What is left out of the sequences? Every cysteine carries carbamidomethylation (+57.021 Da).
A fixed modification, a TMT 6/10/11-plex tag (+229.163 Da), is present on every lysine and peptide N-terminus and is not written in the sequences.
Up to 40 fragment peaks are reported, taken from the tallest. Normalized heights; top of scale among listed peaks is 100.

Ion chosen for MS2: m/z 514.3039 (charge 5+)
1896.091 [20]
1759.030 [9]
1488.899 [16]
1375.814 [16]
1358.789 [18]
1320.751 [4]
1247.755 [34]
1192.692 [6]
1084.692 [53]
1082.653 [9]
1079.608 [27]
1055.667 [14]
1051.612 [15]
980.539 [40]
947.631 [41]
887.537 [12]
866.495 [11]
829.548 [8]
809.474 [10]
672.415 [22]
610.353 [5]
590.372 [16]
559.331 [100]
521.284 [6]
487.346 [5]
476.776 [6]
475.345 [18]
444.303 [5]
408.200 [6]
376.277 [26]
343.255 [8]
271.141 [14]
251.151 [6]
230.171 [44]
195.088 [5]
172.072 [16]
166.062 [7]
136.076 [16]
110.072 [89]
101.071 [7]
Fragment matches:
* 376.277 = y1
* 475.345 = y2
* 590.372 = y3
* 947.631 = y4
* 1084.692 = y5
* 1247.755 = y6
* 1375.814 = y7
* 1488.899 = y8
* 1759.030 = y11
* 1896.091 = y12
* 343.255 = b1
* 444.303 = b2
* 559.331 = b3
* 672.415 = b4
* 809.474 = b5
* 866.495 = b6
* 980.539 = b7
* 1079.608 = b8
* 1192.692 = b9
* 1320.751 = b10
* 1358.789 = y7-NH3
* 1051.612 = a8
* 172.072 = internal GN
* 195.088 = internal HG
* 251.151 = internal IH
* 271.141 = internal GNV
* 408.200 = internal HGNV
* 610.353 = internal HKD
* 101.071 = immonium Q
* 110.072 = immonium H
* 136.076 = immonium Y
* 230.171 = cleaved tag
Candidate: LTDIHGNVLQYHKDVK
Estimated confidence: 0.99
Mass error: -0.3 ppm | Matched intensity: 91% | Backbone bonds with an ion: 15 of 15 | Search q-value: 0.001 | Protein: 3'(2'),5'-bisphosphate nucleotidase 1 (BPNT1, O95861) | Measured neutral mass: 2566.483 Da | Order not shown by the fragments: none

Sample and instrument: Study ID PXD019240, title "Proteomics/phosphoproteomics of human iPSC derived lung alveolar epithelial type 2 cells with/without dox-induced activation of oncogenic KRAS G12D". Sampled organism(s): Homo sapiens. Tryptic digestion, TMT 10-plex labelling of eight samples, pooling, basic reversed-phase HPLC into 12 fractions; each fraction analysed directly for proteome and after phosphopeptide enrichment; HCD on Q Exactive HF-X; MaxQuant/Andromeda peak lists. Experimental condition: strain: iPSC line with NKX2-1 GFP and SFTPC tdTomato reporters; material: iPSC-derived alveolar epithelial type 2 cells; genotype: doxycycline-inducible KRAS G12D in AAVS1; extract: whole proteome; tmt mix: doxycycline vs vehicle. Proteins were proteolysed with trypsin. Measurements were performed with Q Exactive HF-X as the instrument. Fragments with a clear isotope pattern were recalculated as singly charged ions.